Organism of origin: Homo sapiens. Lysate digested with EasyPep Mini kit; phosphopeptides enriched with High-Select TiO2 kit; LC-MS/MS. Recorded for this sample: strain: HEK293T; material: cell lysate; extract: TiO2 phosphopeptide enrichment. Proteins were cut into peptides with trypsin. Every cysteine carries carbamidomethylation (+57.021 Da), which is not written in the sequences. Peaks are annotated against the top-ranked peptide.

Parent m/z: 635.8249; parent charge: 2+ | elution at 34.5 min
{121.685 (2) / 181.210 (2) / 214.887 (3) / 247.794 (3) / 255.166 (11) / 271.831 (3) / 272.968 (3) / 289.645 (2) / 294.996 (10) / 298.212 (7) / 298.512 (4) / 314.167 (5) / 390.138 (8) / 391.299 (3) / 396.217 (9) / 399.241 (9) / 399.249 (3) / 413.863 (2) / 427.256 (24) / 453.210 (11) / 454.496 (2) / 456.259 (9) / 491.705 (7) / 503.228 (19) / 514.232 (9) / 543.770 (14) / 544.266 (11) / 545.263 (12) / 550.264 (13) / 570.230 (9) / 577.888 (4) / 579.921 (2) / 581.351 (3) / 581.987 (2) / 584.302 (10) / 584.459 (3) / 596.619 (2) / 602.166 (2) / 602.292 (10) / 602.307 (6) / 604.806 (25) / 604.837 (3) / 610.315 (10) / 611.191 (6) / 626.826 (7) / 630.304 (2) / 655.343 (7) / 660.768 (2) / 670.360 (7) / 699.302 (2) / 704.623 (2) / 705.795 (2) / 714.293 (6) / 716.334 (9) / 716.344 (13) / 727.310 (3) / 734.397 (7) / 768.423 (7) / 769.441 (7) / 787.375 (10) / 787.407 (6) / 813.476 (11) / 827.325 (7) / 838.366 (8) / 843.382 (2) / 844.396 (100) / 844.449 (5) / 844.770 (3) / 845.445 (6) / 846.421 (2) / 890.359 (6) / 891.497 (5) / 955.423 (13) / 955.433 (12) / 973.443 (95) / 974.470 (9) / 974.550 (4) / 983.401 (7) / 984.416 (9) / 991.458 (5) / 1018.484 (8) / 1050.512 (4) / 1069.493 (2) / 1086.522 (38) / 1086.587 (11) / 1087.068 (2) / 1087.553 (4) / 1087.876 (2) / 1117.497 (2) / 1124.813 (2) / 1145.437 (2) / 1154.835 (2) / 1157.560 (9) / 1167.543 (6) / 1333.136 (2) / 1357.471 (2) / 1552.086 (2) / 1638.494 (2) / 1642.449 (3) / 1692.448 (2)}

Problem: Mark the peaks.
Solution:
298.212  b3
390.138  y2
427.256  b4
503.228  y3
543.770  y9^2
570.230  int NVIY[+79.9663]
602.292  y4
626.826  parent-18^2
699.302  y5-17
716.334  y5
768.423  b8
787.375  y6
844.396  y7
955.433  y8-18
973.443  y8
1069.493  y9-17
1086.522  y9
1157.560  y10

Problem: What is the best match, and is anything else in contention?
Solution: IALEGANVIY[+79.9663]K (confident)

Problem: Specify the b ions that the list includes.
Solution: b3, b4 and b8.

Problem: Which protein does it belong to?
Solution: TATA box-binding protein-like 1 (TBPL1, P62380), residues 31 to 41.

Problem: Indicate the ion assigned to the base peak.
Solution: Ion: y7. m/z: 844.396. Corresponds to the last 7 residues (GANVIYK), charge 1+.

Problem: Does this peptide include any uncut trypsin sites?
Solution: No.